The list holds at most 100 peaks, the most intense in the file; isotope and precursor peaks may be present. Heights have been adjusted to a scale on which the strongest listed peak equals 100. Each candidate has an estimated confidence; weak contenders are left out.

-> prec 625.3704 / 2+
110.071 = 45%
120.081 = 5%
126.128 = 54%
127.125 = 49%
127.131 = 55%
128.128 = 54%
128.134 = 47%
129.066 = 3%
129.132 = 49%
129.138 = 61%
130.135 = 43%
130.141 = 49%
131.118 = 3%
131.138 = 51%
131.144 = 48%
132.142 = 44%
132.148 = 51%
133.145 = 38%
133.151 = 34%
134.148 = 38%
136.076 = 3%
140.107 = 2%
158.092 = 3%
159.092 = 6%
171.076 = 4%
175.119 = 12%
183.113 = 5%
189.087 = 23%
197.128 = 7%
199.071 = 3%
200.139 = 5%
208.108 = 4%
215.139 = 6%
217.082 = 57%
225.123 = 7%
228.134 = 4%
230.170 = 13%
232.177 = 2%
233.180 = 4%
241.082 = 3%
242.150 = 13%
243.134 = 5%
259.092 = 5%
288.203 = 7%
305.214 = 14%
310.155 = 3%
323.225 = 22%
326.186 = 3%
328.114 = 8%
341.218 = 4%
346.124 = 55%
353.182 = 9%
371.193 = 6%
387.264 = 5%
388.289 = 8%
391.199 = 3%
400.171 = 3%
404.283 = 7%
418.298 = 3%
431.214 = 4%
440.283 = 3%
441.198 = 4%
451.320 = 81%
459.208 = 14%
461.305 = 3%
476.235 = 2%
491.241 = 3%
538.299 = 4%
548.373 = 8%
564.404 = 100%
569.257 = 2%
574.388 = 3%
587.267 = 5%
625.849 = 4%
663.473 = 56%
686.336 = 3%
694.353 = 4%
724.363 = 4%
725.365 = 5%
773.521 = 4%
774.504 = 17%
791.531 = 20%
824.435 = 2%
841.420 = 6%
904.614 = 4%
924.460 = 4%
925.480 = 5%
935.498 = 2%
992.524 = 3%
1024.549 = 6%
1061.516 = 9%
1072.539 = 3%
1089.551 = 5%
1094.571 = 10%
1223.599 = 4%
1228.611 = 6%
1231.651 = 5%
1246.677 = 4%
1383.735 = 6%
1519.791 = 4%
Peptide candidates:
#1 SEELQVIK[+304.2071]	99%
Mods: a TMTpro tag on K8
Mass error: +1.0 ppm
Bonds covered: 6 of 7
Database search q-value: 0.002
Neutral mass: 1248.726 Da
Matched peaks: reporter (126.128) | reporter (127.125) | reporter (127.131) | reporter (128.128) | reporter (128.134) | reporter (129.132) | reporter (129.138) | reporter (130.135) | reporter (130.141) | reporter (131.138) | reporter (131.144) | reporter (132.142) | reporter (132.148) | reporter (133.145) | reporter (133.151) | reporter (134.148) | a2 (189.087) | b2-H2O (199.071) | internal-QV-CO (200.139) | internal-EL-CO (215.139) | b2 (217.082) | internal-EL-H2O (225.123) | internal-QV (228.134) | internal-EE-H2O (241.082) | internal-LQ (242.150) | internal-EL (243.134) | internal-EE (259.092) | whole tag (305.214) | b3-H2O (328.114) | internal-LQV (341.218) | b3 (346.124) | internal-ELQ-H2O (353.182) | internal-ELQ (371.193) | a4 (431.214) | b4-H2O (441.198) | y1 (451.320) | b4 (459.208) | y2 (564.404) | b5-H2O (569.257) | b5 (587.267) | y3 (663.473) | b6 (686.336) | y4-H2O (773.521) | y4-NH3 (774.504) | y4 (791.531) | y5 (904.614)

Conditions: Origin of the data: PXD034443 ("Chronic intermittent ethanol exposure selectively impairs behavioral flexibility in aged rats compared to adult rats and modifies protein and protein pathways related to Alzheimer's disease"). Sampled organism(s): Rattus norvegicus. Sample details: material: hippocampus; time: young adult (8 weeks old at start); tmt mix: ethanol gavage and water gavage rats; fraction: 12. Proteins were cut into peptides with trypsin. Run on Q Exactive HF.